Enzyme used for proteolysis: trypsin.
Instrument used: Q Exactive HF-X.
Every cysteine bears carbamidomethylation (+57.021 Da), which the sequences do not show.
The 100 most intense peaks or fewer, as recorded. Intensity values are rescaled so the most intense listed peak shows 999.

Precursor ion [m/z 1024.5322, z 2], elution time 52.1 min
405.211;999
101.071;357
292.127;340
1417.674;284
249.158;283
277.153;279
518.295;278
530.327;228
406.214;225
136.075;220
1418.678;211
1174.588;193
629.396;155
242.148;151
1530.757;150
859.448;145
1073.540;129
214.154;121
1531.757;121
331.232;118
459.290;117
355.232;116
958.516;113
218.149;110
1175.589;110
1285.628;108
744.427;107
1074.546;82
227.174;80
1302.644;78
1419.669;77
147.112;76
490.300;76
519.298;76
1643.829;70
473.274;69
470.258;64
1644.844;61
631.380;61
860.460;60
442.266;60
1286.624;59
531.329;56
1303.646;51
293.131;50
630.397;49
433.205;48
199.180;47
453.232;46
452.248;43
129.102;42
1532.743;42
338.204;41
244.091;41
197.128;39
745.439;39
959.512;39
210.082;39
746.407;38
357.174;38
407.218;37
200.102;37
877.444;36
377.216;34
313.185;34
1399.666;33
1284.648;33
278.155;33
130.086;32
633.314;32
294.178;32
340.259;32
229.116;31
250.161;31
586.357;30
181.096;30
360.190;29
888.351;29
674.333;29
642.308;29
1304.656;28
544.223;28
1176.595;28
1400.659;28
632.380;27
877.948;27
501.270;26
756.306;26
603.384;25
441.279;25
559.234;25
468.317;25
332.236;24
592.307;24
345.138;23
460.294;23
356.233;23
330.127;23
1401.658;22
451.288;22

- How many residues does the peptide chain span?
  18 residues.

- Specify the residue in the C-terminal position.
  It is lysine (K).

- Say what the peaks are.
  y1 +K 147.112 | y2 +A 218.149 | y3 +L 331.232 | y4 +Q 459.290 | y5 +A 530.327 | y6 +V 629.396 | y7 +D 744.427 | y8 +D 859.448 | y9 +V 958.516 | y10 +D 1073.540 | y11 +T 1174.588 | y12 +Q 1302.644 | y13 +D 1417.674 | y14 +L 1530.757 | y15 +L 1643.829 | b2 +IY 277.153 | b3 +Q 405.211 | b4 +L 518.295 | b5 +L 631.380 | b6 +D 746.407 | y1-H2O 129.102 | y1-NH3 130.086 | y4-H2O 441.279 | y4-NH3 442.266 | y12-NH3 1285.628 | y13-H2O 1399.666 | y16-H2O++ 877.444 | b4-NH3 501.270 | a2 249.158 | a3 377.216 | a4 490.300 | a5 603.384 | int LL-CO 199.180 | int AQ 200.102 | int QL-CO 214.154 | int LL 227.174 | int LD 229.116 | int QL 242.148 | int DQ 244.091 | int YQ 292.127 | int AQL 313.185 | int DVD 330.127 | int DQT 345.138 | int QLL 355.232 | int LDQ 357.174 | int QLLD 470.258 | Imm-Q 101.071 | Imm-Y 136.075 | a2 13C 250.161 | b2 13C 278.155 | int YQ 13C 293.131 | y3 13C 332.236 | int QLL 13C 356.233 | b3 13C 406.214 | b3 13C2 407.218 | y4 13C 460.294 | b4 13C 519.298 | y5 13C 531.329 | y6 13C 630.397 | b5 13C 632.380 | y16-H2O++ 13C 877.948 | y9 13C 959.512 | y10 13C 1074.546 | y11 13C 1175.589 | y11 13C2 1176.595 | y12-NH3 13C 1286.624 | y12 13C 1303.646 | y12 13C2 1304.656 | y13-H2O 13C 1400.659 | y13-H2O 13C2 1401.658 | y13 13C 1418.678 | y14 13C 1531.757 | y15 13C 1644.844

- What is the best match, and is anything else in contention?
  1) IYQLLDQTDVDDVAQLAK, 0.99

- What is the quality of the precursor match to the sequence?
  The calculated value is m/z 1024.5310, and the resulting error is +1.2 ppm.